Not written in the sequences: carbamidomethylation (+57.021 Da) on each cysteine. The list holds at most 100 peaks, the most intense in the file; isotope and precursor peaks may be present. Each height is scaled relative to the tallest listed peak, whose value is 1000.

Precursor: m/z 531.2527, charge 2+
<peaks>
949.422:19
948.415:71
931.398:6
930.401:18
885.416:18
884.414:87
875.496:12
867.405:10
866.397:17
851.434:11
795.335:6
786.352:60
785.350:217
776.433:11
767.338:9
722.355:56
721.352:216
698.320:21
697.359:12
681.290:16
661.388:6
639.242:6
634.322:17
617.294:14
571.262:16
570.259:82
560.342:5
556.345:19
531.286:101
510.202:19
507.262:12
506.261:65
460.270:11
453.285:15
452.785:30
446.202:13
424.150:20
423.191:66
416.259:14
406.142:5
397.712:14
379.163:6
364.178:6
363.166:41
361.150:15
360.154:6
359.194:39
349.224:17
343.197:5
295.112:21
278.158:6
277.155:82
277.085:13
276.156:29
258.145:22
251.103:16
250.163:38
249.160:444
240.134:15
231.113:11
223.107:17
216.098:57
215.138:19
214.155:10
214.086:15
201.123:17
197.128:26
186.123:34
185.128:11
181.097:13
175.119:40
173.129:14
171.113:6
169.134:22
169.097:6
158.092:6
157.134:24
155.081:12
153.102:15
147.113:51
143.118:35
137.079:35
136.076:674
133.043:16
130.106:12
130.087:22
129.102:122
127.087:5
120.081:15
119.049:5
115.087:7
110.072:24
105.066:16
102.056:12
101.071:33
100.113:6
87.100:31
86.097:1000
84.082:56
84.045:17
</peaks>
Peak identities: 147.113 is y1 +K | 276.156 is y2 +E | 423.191 is y3 +M[Oxidation] | 570.259 is y4 +F | 698.320 is y5 +Q | 785.350 is y6 +S | 948.415 is y7 +Y | 277.155 is b2 +IY | 129.102 is y1-H2O | 130.087 is y1-NH3 | 258.145 is y2-H2O | 359.194 is y3-CH4SO | 506.261 is y4-CH4SO | 634.322 is y5-CH4SO | 681.290 is y5-NH3 | 721.352 is y6-CH4SO | 767.338 is y6-H2O | 884.414 is y7-CH4SO | 930.401 is y7-H2O | 722.355 is b6-CH4SO | 249.160 is a2 | 216.098 is internal SQ | 223.107 is internal YS-CO | 251.103 is internal YS | 277.085 is internal M[Oxidation]E | 295.112 is internal FM[Oxidation] | 361.150 is internal YSQ-H2O | 363.166 is internal SQF | 379.163 is internal YSQ | 510.202 is internal SQFM[Oxidation] | 84.045 is immonium E-H2O | 84.082 is immonium K-NH3 | 86.097 is immonium L/I | 101.071 is immonium Q | 102.056 is immonium E | 120.081 is immonium F | 136.076 is immonium Y | 87.100 is immonium L/I isotope | 130.106 is y1-H2O isotope | 137.079 is immonium Y isotope | 250.163 is a2 isotope | 278.158 is b2 isotope | 507.262 is y4-CH4SO isotope | 571.262 is y4 isotope | 786.352 is y6 isotope | 885.416 is y7-CH4SO isotope | 931.398 is y7-H2O isotope | 949.422 is y7 isotope
First choice: IYSQFM[Oxidation]EK [confident]
Modified residues: oxidation on M6
Elemental formula: C48H72N10O15S
Calculated mass: 1060.4899 Da
Matched intensity: 83%
Backbone bonds with an ion: 7 of 7
From protein: Aldehyde dehydrogenase family protein (MXAN_5040, Q1D2C8)
Organism: Myxococcus xanthus

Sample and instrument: The sample is from Myxococcus xanthus DK 1622. Experimental condition: strain: DK1622 derivative. Peptides were generated by digestion with trypsin. Mass spectrometer: Q Exactive.